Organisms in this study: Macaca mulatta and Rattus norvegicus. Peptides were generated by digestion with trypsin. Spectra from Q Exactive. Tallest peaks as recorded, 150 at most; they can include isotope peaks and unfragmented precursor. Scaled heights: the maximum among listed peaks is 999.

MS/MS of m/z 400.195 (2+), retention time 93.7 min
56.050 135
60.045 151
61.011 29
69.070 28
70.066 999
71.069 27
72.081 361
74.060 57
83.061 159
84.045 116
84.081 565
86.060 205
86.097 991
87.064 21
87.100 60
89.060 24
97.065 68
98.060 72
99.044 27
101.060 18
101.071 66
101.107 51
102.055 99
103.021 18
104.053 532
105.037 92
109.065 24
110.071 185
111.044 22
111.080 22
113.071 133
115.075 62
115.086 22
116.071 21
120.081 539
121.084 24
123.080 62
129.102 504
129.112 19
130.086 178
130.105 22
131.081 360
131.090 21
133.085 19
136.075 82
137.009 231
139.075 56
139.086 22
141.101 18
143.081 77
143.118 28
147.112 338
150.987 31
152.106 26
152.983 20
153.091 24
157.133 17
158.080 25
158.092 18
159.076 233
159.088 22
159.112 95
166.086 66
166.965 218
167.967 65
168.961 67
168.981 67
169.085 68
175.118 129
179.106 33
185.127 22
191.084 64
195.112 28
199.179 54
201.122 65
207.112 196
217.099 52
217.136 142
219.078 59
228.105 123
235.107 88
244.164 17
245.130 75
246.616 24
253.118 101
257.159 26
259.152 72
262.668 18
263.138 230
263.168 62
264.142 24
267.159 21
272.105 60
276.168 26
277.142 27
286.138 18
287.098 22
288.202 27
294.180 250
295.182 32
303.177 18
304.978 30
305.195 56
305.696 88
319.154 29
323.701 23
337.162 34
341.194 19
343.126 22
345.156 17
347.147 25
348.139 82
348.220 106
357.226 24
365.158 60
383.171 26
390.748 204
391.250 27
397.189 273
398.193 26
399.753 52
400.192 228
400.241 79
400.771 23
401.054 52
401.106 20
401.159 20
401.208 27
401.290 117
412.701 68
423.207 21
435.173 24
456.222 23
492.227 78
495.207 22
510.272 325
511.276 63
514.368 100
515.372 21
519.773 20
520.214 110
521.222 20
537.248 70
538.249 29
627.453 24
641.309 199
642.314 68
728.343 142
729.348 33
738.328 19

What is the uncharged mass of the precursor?
Take the m/z, subtract 1.00728, multiply what remains by 2, and you get 798.375 Da.

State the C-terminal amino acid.
Lysine (K).

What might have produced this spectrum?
{"ASMLCFK": "99%"}

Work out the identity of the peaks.
Imm-L/I at 86.097, Imm-K-NH3 at 84.081, Imm-F at 120.081, Imm-M at 104.053, y1-H2O at 129.102, a2 at 131.081, y1 at 147.112, y4 at 510.272, y3 at 397.189, y2 at 294.180, b2 at 159.076, prec 2+ at 400.192, y5 at 641.309, y1-NH3 at 130.086, Imm-S at 60.045, y6 at 728.343, int MLC at 348.139, y5 isotope at 642.314, y4 isotope at 511.276, Imm-L/I isotope at 87.100, b3-H2O at 272.105, Imm-K at 101.107, y6 isotope at 729.348, y2 isotope at 295.182, y2-H2O at 276.168, y3 isotope at 398.193, Imm-F isotope at 121.084, int SMLC at 435.173, int MLCF at 495.207, y1-H2O isotope at 130.105, y1-NH3 isotope at 131.090

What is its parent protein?
A-kinase anchor protein 5 (AKAP5, H9EXM2, Macaca mulatta), residues 32 to 38 (shared; other genes: 1).

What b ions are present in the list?
b2.

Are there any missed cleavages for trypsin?
It has none.

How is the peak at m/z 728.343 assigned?
It is y6 at m/z 728.343: the last 6 residues (SMLCFK), charge 1+.